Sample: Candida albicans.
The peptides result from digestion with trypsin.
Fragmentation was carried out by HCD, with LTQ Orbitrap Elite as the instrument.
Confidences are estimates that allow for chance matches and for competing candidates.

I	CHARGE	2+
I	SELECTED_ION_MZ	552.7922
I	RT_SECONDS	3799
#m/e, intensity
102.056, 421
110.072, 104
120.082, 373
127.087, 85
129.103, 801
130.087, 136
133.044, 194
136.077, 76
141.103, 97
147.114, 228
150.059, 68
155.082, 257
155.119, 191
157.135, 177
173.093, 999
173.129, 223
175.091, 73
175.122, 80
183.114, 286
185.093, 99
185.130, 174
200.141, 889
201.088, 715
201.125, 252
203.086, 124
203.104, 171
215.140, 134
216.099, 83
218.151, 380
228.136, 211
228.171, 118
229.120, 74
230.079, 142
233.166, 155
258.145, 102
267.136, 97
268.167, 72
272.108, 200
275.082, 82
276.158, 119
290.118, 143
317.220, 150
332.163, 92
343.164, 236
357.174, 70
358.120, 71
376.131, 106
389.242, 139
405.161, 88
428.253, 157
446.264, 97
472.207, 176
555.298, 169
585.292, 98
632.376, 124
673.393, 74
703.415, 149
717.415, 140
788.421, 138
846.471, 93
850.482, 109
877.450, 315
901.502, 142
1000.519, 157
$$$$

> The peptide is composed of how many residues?
9 amino acid residues.

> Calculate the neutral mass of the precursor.
Evaluating 2 × (m/z − 1.00728) gives 1103.570 Da.

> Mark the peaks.
147.11 y1 +K
276.16 y2 +E
389.24 y3 +L
717.42 y6 +NTL
877.45 y7 +C(cam)
228.14 b2 +NL
129.10 y1-H2O
130.09 y1-NH3
258.15 y2-H2O
200.14 a2
102.06 imm. E
133.04 imm. C(cam)

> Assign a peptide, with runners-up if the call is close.
NLC(cam)NTLLEK (prob. 0.99)
Another precursor seems to contribute: AELDNIEVKA/2 at m/z 551.30, with b2 201.09, y2 218.15, y3 317.22, y4 446.26, y6 673.39, y7 788.42, y8 901.50